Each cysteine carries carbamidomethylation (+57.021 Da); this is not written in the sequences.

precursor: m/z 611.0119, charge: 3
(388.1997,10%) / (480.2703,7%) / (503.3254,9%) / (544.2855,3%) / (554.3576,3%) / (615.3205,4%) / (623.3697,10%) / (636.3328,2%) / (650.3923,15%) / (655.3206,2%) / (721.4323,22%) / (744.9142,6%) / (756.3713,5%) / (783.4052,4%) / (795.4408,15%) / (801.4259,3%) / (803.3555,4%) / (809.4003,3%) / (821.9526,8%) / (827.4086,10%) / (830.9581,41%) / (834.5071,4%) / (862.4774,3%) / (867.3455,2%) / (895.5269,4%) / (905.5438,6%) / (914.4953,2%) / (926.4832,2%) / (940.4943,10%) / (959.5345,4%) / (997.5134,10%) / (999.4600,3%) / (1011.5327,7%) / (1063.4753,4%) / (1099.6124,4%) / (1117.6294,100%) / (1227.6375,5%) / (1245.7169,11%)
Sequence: AVATGWKPDAIAFSVLGK (almost certain)
Chemical formula: C86H135N21O23
Precursor error: +5.4 ppm
Explained intensity: 73%
Protein: Pentatricopeptide repeat-containing protein At5g46580, chloroplastic (At5g46580, Q9LS25)
Location: 282-299
Protein's organism: Arabidopsis thaliana
Order not fixed by the main ion series: A1-V2, G5-W6, P8-D9, S14-K18
What each peak is: 503.3254 is y5 | 615.3205 is internal PDAIAF | 623.3697 is y12²⁺ | 650.3923 is y6 | 721.4323 is y7 | 744.9142 is y14²⁺ | 795.4408 is y15²⁺ | 821.9526 is y16-H2O²⁺ | 830.9581 is y16²⁺ | 834.5071 is y8 | 905.5438 is y9 | 926.4832 is b9 | 997.5134 is b10 | 1099.6124 is y11-H2O | 1117.6294 is y11 | 1245.7169 is y12

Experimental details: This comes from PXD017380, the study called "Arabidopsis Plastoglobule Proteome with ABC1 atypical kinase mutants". The material is from Arabidopsis thaliana. Recorded for this sample: strain: Col-0; time: 2.5 weeks growth; medium: soil, 16 hour photoperiod. Proteins were proteolysed with trypsin. Recorded on Q Exactive.